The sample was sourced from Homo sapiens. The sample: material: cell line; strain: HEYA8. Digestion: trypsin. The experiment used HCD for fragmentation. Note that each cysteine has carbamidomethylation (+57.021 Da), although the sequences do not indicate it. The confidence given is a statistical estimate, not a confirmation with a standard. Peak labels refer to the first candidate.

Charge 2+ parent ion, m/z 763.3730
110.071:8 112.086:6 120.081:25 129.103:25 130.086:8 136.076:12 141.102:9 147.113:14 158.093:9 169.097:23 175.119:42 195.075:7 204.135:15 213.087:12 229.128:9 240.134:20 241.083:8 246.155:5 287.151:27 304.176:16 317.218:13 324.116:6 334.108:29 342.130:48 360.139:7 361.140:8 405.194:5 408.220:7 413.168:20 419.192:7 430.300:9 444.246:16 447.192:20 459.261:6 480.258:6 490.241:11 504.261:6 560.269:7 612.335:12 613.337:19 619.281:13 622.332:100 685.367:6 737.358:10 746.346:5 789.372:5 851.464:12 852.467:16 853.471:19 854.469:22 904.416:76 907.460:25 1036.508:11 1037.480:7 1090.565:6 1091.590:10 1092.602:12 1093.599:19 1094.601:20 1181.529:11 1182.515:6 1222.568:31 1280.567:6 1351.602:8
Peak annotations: 175.12 (y1); 246.16 (y2); 459.26 (y5); 622.33 (y6); 737.36 (y7); 907.46 (y9); 1036.51 (y10); 1222.57 (y12); 304.18 (b2); 490.24 (b4); 619.28 (b5); 904.42 (b8); 1181.53 (b11); 1280.57 (b12); 1351.60 (b13); 158.09 (y1-NH3); 229.13 (y2-NH3); 287.15 (b2-NH3); 112.09 (immonium R-NH3); 120.08 (immonium F); 136.08 (immonium Y)
Rank 1: FRGEEGLDYGGVAR
P(correct): 0.99
Mods: none
Elemental formula: C66H100N20O22
Calculated monoisotopic mass: 1524.7321 Da
Precursor mass error: -0.4 ppm
Intensity explained: 45%
Cleavages seen: 9 of 13
Precursor neutral mass: 1524.731 Da
Residues the ladder does not order: F1-R2, G3-E4, G6-L7